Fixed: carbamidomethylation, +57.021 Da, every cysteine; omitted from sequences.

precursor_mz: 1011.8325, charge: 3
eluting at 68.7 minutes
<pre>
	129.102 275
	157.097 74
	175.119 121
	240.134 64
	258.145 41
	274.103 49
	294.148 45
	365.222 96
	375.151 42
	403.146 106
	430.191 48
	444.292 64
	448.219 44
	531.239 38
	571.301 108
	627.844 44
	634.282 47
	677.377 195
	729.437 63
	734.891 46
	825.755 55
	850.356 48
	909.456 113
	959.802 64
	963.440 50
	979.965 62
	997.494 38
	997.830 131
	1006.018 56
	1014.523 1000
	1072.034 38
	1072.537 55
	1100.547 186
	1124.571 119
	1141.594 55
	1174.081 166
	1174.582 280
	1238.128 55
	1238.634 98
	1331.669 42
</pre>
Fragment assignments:
175.119	y1
444.292	y4
729.437	y6
365.222	y6^2+
1141.594	y10
571.301	y10^2+
627.844	y11^2+
677.377	y12^2+
734.891	y13^2+
909.456	y16^2+
1014.523	y18^2+
1072.034	y19^2+
1100.547	y20^2+
1174.081	y21^2+
1238.128	y22^2+
959.802	y26^3+
157.097	b1
258.145	b2
430.191	b4
1124.571	y10-17
1006.018	y18-17^2+
240.134	b2-18
129.102	a1
274.103	int TDG
403.146	int TDGE
448.219	int KFGD
1072.537	y19^2+ M+1
1174.582	y21^2+ M+1
1238.634	y22^2+ M+1
Proposed peptide: (carb)-ITDGEKFGDPLGYEDVIPEADREGVIR
Probability: 0.99
Alternatives: none found
Matched intensity: 86%; Taxon: Homo sapiens; Measured neutral mass: 3032.476 Da; Residues whose order the peaks leave open: D3-G4, P10-L11, G12-E14, P18-D21, R22-E23, G24-I26

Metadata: The biological material was derived from Homo sapiens. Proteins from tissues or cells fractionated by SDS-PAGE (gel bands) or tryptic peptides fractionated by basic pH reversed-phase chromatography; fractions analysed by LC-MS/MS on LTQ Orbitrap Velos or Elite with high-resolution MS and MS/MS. Experimental condition: clinical group: histologically normal; time: adult; material: natural killer cells; extract: basic reversed-phase peptide fractionation; method: basic reversed-phase fractionation, LTQ Orbitrap Elite; fraction: 26. The method of fragmentation was HCD.